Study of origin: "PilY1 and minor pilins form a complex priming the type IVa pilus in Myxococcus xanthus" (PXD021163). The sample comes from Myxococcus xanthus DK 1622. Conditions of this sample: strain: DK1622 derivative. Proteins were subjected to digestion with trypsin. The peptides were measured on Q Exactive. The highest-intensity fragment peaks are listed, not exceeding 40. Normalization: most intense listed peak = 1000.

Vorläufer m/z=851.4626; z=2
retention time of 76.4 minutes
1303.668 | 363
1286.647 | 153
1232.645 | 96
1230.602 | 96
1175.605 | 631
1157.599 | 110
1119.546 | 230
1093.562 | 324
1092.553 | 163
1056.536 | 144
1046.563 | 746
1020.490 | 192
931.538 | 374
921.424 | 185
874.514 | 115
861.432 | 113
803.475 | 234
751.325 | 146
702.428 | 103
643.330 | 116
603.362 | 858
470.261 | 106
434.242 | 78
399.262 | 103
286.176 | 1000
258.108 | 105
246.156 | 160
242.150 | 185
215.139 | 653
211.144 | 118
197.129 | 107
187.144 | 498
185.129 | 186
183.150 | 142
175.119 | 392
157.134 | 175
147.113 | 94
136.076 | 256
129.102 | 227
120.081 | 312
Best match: TLALQEDGATVPFIAR, very strong
Elemental formula: C76H124N20O24; Precursor error: +0.5 ppm; Cleavages seen: 12 of 15; Protein: S1 RNA binding domain protein (MXAN_1391, Q1DCH5); Species: Myxococcus xanthus; Measured neutral mass: 1700.911 Da
Peak annotations:
1303.668 | 363 <y12+>
1286.647 | 153 <y12-NH3+>
1232.645 | 96 <unknown>
1230.602 | 96 <unknown>
1175.605 | 631 <y11+>
1157.599 | 110 <y11-H2O+>
1119.546 | 230 <unknown>
1093.562 | 324 <unknown>
1092.553 | 163 <unknown>
1056.536 | 144 <unknown>
1046.563 | 746 <y10+>
1020.490 | 192 <unknown>
931.538 | 374 <y9+>
921.424 | 185 <unknown>
874.514 | 115 <y8+>
861.432 | 113 <unknown>
803.475 | 234 <y7+>
751.325 | 146 <unknown>
702.428 | 103 <y6+>
643.330 | 116 <y12-H2O++>
603.362 | 858 <y5+>
470.261 | 106 <unknown>
434.242 | 78 <unknown>
399.262 | 103 <b4+>
286.176 | 1000 <b3+>
258.108 | 105 <internal-QE>
246.156 | 160 <y2+>
242.150 | 185 <internal-LQ>
215.139 | 653 <b2+>
211.144 | 118 <unknown>
197.129 | 107 <b2-H2O+>
187.144 | 498 <a2+>
185.129 | 186 <internal-LA>
183.150 | 142 <unknown>
175.119 | 392 <y1+>
157.134 | 175 <internal-LA-CO>
147.113 | 94 <unknown>
136.076 | 256 <unknown>
129.102 | 227 <unknown>
120.081 | 312 <immonium F>